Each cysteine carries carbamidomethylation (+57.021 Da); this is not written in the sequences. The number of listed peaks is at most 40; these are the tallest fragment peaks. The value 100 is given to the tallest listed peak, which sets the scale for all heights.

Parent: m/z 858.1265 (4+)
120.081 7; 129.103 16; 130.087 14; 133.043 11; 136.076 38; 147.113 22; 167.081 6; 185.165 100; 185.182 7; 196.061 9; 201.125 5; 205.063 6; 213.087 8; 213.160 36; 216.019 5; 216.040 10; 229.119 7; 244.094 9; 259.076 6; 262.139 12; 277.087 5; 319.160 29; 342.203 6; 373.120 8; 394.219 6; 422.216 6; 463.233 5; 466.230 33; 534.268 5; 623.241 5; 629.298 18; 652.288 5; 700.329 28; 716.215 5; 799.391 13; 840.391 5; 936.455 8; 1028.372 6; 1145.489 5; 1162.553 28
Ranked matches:
1. LVEM(ox)GGIGHTSCLYTDQDNCPEHVAYFGDK (90%)
Elemental formula: C146H217N39O51S3
Calculated mass: 3428.4748 Da
Precursor mass error: +0.6 ppm
Organism: Proteus mirabilis
Neutral mass: 3428.477 Da
Fragment assignments:
| m/z | ion |
|---|---|
| 147.113 | y1 |
| 262.139 | y2 |
| 319.160 | y3 |
| 466.230 | y4 |
| 629.298 | y5 |
| 700.329 | y6 |
| 799.391 | y7 |
| 936.455 | y8 |
| 1162.553 | y10 |
| 213.160 | b2 |
| 342.203 | b3 |
| 129.103 | y1-H2O |
| 130.087 | y1-NH3 |
| 185.165 | a2 |
| 201.125 | int VE-CO |
| 205.063 | int M(ox)G |
| 229.119 | int VE |
| 244.094 | int DQ |
| 259.076 | int EM(ox)-H2O |
| 277.087 | int EM(ox) |
| 463.233 | int PEHV |
| 534.268 | int PEHVA |
| 120.081 | immonium F |
| 133.043 | immonium C(cam) |
| 136.076 | immonium Y |

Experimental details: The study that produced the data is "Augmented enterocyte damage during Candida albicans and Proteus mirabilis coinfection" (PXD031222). Species in the dataset: Candida albicans and Proteus mirabilis HI4320. Experimental condition: strain: HI4320; medium: KBM cell culture medium; treatment: none (unconditioned medium); time: 5 h. Peptides were produced with trypsin as the protease. MS instrument: Q Exactive HF.